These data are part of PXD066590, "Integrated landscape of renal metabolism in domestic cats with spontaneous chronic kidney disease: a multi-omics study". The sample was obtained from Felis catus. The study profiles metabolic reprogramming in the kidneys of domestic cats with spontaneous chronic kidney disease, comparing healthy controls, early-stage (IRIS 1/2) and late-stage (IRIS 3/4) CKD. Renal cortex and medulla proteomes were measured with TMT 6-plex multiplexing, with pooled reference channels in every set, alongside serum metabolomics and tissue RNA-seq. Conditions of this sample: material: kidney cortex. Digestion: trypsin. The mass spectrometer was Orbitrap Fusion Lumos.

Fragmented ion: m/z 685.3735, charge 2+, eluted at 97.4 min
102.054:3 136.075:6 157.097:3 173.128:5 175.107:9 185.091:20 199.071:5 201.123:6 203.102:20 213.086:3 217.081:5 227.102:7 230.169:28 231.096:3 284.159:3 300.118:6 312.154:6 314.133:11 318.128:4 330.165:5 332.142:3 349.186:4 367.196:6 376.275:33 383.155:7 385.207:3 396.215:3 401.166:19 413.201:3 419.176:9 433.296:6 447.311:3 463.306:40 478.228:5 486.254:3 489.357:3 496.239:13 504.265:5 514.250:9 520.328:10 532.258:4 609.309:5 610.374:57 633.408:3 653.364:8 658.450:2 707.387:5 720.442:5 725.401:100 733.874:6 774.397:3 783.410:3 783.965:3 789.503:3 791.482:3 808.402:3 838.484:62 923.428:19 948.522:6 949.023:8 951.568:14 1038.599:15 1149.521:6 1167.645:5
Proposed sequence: TTESLIDFSK[TMT6plex] [firm]
Elemental formula: C58[13C]4H101N12[15N]O21; Calculated mass: 1368.7340 Da; Share of listed intensity explained: 75%; Taxon: Felis catus; Neutral mass: 1368.732 Da; Order not fixed by the main ion series: none
Fragment matches: 725.401 y4+; 838.484 y5+; 610.374 y3+; 463.306 y2+; 376.275 y1+; 230.169 tag ion; 203.102 b2+; 185.091 b2-H2O+; 401.166 b4-H2O+; 1038.599 y7+; 951.568 y6+; 314.133 b3-H2O+; 419.176 b4+; 514.250 b5-H2O+; 175.107 a2+; 300.118 int. TES-H2O; 312.154 int. ESL-H2O; 201.123 int. SL; 330.165 int. ESL; 217.081 int. ES; 173.128 int. SL-CO; 1167.645 y8+; 199.071 int. ES-H2O; 504.265 a5+; 707.387 y4-H2O+; 318.128 int. TES; 532.258 b5+; 213.086 int. TE-H2O; 102.054 E immonium; 231.096 int. TE; 332.142 b3+